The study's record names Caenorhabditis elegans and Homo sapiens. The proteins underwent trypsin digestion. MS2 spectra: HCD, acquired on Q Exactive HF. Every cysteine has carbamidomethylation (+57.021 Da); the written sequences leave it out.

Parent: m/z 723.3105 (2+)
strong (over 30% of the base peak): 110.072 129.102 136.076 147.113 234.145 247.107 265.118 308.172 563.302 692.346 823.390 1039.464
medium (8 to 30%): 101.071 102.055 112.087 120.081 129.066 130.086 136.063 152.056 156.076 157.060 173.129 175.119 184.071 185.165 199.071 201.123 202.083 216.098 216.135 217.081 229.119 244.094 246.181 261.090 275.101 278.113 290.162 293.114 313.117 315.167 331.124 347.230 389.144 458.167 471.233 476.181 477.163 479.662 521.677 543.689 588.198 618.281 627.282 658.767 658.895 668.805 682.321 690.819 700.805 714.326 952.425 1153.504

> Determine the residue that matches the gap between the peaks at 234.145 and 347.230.
The step is 113.085; leucine or isoleucine (L/I) has residue mass 113.084 and matches it.

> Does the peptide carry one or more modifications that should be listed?
No reportable modification.

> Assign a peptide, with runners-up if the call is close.
1. EYNSEMESELSK: very high

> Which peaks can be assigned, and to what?
- y1 +K, 147.11
- y2 +S, 234.15
- y3 +L, 347.23
- y5 +SE, 563.30
- y6 +E, 692.35
- y7 +M, 823.39
- y8 +E, 952.43
- y9 +S, 1039.46
- y10 +N, 1153.50
- b2 +EY, 293.11
- y1-18, 129.10
- y1-17, 130.09
- y2-18, 216.14
- b2-18, 275.10
- b3-18, 389.14
- b4-18, 476.18
- b4-17, 477.16
- a1, 102.06
- a2, 265.12
- internal LS-28, 173.13
- internal NS-18, 184.07
- internal SE-18, 199.07
- internal LS, 201.12
- internal NS, 202.08
- internal SE, 217.08
- internal EM, 261.09
- internal YN, 278.11
- internal NSE-18, 313.12
- internal NSE, 331.12
- imm Y, 136.08

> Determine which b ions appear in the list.
b2.

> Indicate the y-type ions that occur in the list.
y1, y2, y3, y5, y6, y7, y8, y9 and y10.